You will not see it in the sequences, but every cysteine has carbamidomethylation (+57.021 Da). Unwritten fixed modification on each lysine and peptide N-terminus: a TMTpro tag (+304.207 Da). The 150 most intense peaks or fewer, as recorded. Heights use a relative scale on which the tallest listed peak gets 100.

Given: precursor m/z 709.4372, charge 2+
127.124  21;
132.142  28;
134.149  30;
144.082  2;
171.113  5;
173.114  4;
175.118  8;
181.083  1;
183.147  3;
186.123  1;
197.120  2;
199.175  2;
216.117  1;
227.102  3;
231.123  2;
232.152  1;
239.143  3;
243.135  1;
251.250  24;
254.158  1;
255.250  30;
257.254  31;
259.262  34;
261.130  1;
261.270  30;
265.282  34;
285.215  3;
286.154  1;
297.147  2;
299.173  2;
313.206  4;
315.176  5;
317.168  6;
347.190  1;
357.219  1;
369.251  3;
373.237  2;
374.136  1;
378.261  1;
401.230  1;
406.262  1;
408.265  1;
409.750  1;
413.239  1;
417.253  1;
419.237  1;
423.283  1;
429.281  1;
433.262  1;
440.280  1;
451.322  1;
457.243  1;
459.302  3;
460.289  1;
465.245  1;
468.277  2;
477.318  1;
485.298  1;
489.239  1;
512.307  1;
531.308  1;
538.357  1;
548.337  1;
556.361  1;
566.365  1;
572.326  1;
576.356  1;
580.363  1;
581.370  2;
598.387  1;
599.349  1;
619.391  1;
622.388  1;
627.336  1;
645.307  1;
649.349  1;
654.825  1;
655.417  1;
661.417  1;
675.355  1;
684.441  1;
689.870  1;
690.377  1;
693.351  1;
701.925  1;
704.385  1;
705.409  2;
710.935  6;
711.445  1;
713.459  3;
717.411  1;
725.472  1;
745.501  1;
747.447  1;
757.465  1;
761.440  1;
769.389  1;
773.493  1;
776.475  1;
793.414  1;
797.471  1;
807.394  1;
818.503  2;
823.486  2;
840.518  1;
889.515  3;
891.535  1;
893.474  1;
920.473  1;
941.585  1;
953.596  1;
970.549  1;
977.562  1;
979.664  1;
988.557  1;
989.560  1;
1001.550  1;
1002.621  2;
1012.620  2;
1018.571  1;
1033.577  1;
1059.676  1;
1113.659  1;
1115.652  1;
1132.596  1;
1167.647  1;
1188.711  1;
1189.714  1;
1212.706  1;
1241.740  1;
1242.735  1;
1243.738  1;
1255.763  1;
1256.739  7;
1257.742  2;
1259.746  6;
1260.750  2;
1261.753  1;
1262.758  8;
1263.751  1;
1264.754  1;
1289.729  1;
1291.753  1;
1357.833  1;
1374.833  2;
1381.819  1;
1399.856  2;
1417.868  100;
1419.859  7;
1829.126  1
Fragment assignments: 127.12 is reporter, 132.14 is reporter, 134.15 is reporter, 175.12 is y1+, 286.15 is y3-NH3+, 378.26 is a1+, 406.26 is b1+, 413.24 is y8-NH3++, 576.36 is b3+, 705.41 is b4+, 713.46 is y7+, 818.50 is b5+, 889.52 is b6+, 941.59 is y9+, 1002.62 is b7+, 1012.62 is y10+, 1417.87 is p+
Best hit: TAVELALLGAR 0.90
Calculated monoisotopic mass: 1416.8625 Da; Mass error: -1.9 ppm; Intensity explained: 37%; Bond coverage: 8 of 10; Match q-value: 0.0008

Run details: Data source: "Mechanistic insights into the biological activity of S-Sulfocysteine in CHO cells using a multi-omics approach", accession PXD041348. Source organism: Cricetulus griseus. Recorded for this sample: run type: fraction series; strain: CHO-K1 GS; material: cells; extract: tryptic peptides, high pH reversed-phase fraction; fraction: fraction 3. The protease here was trypsin. MS used: timsTOF Pro.